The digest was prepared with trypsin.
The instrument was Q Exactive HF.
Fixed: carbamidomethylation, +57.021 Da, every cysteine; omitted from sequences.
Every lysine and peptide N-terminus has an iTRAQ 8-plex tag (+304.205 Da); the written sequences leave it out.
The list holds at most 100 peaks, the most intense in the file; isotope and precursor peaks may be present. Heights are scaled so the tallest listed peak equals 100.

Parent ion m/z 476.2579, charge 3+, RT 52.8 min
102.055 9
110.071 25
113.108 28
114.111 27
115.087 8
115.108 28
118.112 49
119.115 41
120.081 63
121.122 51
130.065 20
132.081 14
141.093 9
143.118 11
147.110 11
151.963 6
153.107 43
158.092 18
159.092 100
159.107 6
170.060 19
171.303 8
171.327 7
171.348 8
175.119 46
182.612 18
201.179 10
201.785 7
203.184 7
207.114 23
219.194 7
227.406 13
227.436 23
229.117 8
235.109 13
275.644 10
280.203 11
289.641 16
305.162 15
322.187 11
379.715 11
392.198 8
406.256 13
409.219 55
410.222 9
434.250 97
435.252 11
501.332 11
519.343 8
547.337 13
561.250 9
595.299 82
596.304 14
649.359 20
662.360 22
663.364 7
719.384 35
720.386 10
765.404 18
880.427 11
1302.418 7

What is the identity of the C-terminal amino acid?
R = arginine.

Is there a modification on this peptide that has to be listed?
The answer is no.

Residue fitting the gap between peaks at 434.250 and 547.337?
The interval measures 113.087 and matches leucine or isoleucine (L/I), residue mass 113.084.

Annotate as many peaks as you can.
159.092 W immonium
434.250 b1
595.299 y4
409.219 y3
121.122 reporter
118.112 reporter
175.119 y1
119.115 reporter
719.384 b4
115.108 reporter
113.108 reporter
114.111 reporter
662.360 b3
158.092 y1-NH3
765.404 y6
289.641 y4-NH3++
305.162 y2-NH3
596.304 y4 M+1
406.256 a1
235.109 int SF
547.337 b2
880.427 y7
322.187 y2
435.252 b1 M+1
720.386 b4 M+1
410.222 y3 M+1
102.055 E immonium
392.198 y3-NH3
519.343 a2
229.117 int LD
663.364 b3 M+1

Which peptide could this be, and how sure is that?
ELDGLWSFR
Confidence: 0.99
Next best: none

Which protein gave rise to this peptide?
Beta-glucuronidase (GUSB, A0A452G8M2), residues 41 to 49 (shared; other genes: 2).